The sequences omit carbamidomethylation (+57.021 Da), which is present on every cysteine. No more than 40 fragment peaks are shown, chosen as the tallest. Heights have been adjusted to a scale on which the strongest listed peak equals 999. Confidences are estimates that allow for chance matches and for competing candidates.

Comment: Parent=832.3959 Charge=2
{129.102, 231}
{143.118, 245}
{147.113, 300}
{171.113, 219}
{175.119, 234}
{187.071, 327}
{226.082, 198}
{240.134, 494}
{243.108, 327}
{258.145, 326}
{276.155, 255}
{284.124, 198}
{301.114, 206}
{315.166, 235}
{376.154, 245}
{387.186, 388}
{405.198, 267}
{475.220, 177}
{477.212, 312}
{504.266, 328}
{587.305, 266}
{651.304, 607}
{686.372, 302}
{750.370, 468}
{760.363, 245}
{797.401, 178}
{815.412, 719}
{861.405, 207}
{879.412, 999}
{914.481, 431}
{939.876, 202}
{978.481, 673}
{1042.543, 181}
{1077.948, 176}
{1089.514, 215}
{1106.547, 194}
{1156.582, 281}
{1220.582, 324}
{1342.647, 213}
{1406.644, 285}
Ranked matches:
  GSIGENQVEVM[Oxidation]VEEK (near certain)
Elemental formula: C68H114N18O28S
Precursor mass error: +0.1 ppm
Share of listed intensity explained: 88%
Backbone bonds with an ion: 13 of 14
Measured neutral mass: 1662.777 Da
Order not fixed by the main ion series: G1-S2
Ions assigned: 147.113 [y1], 276.155 [y2], 405.198 [y3], 504.266 [y4], 651.304 [y5], 750.370 [y6], 879.412 [y7], 978.481 [y8], 1106.547 [y9], 1220.582 [y10], 1406.644 [y12], 760.363 [y13++], 258.145 [b3], 315.166 [b4], 129.102 [y1-H2O], 387.186 [y3-H2O], 587.305 [y5-CH4SO], 686.372 [y6-CH4SO], 815.412 [y7-CH4SO], 861.405 [y7-H2O], 914.481 [y8-CH4SO], 1042.543 [y9-CH4SO], 1089.514 [y9-NH3], 1156.582 [y10-CH4SO], 1342.647 [y12-CH4SO], 240.134 [b3-H2O], 143.118 [IG-CO internal], 171.113 [IG internal], 187.071 [GE internal], 243.108 [NQ internal], 301.114 [GEN internal], 376.154 [EVM[Oxidation] internal], 475.220 [VEVM[Oxidation] internal]

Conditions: The sample was obtained from Homo sapiens. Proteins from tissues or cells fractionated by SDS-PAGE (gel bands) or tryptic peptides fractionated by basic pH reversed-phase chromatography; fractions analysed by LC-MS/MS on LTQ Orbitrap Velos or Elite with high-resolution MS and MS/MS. Conditions of this sample: clinical group: histologically normal; time: adult; material: urinary bladder; extract: SDS-PAGE gel protein fractionation; method: gel fractionation, LTQ Orbitrap Elite; fraction: 11. The proteins had been digested by trypsin. Spectra were acquired by HCD fragmentation.